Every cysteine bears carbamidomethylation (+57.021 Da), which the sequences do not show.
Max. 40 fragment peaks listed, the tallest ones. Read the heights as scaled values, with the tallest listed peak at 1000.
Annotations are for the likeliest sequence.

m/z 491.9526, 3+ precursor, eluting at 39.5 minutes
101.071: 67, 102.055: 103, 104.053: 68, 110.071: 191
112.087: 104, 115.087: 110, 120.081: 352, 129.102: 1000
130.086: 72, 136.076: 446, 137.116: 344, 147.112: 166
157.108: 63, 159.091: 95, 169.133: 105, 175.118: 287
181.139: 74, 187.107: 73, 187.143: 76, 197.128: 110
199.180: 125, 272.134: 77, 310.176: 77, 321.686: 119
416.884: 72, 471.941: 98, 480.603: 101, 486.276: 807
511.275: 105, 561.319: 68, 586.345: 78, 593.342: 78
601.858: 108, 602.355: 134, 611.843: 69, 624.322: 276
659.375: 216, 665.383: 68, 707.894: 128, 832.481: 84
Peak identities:
112.087 immonium R-17
120.081 immonium F
157.108 y1-18
159.091 immonium W
175.118 y1
272.134 b2
321.686 b5^2+
561.319 internal FVKW
586.345 y4
593.342 y9-17^2+
601.858 y9^2+
602.355 y9^2+ iso1
659.375 y10^2+
832.481 y6
Putative peptide: RDLTRFVKWPR, probability 99%
Mods: none
Calculated mass: 1472.8365 Da
Error: -0.3 ppm
Explained intensity: 27%
Bond coverage: 5 of 10
Protein match: Large ribosomal subunit protein eL8 (RPL7A, P62424)
Protein positions: 49-59
Measured neutral mass: 1472.836 Da
Residues whose order the peaks leave open: L3-R5, F6-V7, K8-P10

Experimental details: The sample was prepared from Homo sapiens. Recorded for this sample: material: cell lysate; method: SILAC, Q Exactive; silac pair: MCF-10A vs MCF-7. The proteins had been digested by trypsin. The experiment used HCD for fragmentation.